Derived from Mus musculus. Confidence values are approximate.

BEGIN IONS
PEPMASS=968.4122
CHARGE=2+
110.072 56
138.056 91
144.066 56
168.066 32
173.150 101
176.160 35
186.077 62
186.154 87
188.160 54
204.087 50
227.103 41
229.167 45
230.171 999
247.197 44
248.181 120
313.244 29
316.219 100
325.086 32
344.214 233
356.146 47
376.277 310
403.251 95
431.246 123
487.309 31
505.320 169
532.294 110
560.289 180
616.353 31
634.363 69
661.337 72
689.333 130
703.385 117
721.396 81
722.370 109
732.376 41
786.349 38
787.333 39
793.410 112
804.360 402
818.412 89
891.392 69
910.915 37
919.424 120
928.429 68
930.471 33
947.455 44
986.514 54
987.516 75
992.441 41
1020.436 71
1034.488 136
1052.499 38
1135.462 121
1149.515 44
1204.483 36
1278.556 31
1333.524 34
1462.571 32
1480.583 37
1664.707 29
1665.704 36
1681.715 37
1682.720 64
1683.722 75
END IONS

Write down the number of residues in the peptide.
It has 12 residues.

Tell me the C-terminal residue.
Lysine, i.e. K.

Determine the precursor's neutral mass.
With 1.00728 as the proton mass, (m/z − 1.00728) × 2 = 1934.810 Da.

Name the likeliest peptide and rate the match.
#1 (tmt)-NSQ(deam)EDSEDS(ph)EEK(tmt) (99%)

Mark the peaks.
tag ion	230.171
b5	804.360
y1	376.277
b1	344.214
b3	560.289
y2	505.320
y7-98	1034.488
b4	689.333
b2	431.246
b8	1135.462
p-98^2	919.424
y4-98	703.385
a3	532.294
a1	316.219
a2	403.251
y5-98	818.412
a4	661.337
b7	1020.436
b6	891.392
y3	634.363
y8-98	1149.515
y6-98	947.455
a7	992.441
b5-17	787.333
b5-18	786.349
b9-98	1204.483
b10-98	1333.524
b11-98	1462.571
y3-18	616.353
y9-98	1278.556
y2-18	487.309

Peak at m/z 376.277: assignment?
For m/z 376.277, the assignment is y1: the last residue (K), charge 1+.